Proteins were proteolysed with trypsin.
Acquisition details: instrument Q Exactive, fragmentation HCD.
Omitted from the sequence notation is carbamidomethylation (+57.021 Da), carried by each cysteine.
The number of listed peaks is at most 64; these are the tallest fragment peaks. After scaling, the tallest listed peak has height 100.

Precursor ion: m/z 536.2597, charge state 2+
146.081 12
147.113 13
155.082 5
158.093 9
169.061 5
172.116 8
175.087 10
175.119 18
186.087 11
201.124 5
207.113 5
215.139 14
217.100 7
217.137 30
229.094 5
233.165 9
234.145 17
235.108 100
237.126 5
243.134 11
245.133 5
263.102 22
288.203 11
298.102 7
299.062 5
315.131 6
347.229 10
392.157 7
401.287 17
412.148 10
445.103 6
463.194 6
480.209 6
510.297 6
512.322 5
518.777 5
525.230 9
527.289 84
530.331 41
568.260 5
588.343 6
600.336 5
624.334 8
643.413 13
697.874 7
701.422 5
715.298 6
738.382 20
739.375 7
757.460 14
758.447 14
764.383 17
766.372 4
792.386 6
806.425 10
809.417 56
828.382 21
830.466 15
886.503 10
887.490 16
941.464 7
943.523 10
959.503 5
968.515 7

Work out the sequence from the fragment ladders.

Precursor record: m/z 536.2597 | charge 2+ | neutral mass 1070.505 Da.

y-ion series, C-terminus onward, starting at 19.018 (water plus a proton):
y1 147.113: +128.095 = K
y2 234.145: +87.032 = S
y3 347.229: +113.084 = L/I
y4 510.297: +163.068 = Y
y5 624.334: +114.037 = N
y6 738.382: +114.048 = N
y7 809.417: +71.035 = A
The last y ion falls 262.10 short of MH+, which corresponds to a gap that may be D + F, or M + M (this step gives no order)

The steps fix <262.10>ANNYLSK, where a mass stands for residues that they leave open. Leu and Ile weigh the same, so both are written L.

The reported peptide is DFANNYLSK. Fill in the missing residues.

262.10: DF, 262.095 by calculation
Total: 1070.503 Da calculated, 1070.505 Da from the precursor.

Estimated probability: 0.99
Fragment matches:
- y1, 147.113
- y2, 234.145
- y3, 347.229
- y4, 510.297
- y5, 624.334
- y6, 738.382
- y7, 809.417
- b2, 263.102
- y7-17, 792.386
- a2, 235.108
- int(NNY), 392.157
- int(ANNY), 463.194
Likely also present: QGENIEIIR [z=2] - y1 175.119, b2 186.087, y2 288.203, b3 315.131, y3 401.287, y4 530.331, y5 643.413, y6 757.460, y7 886.503, y8 943.523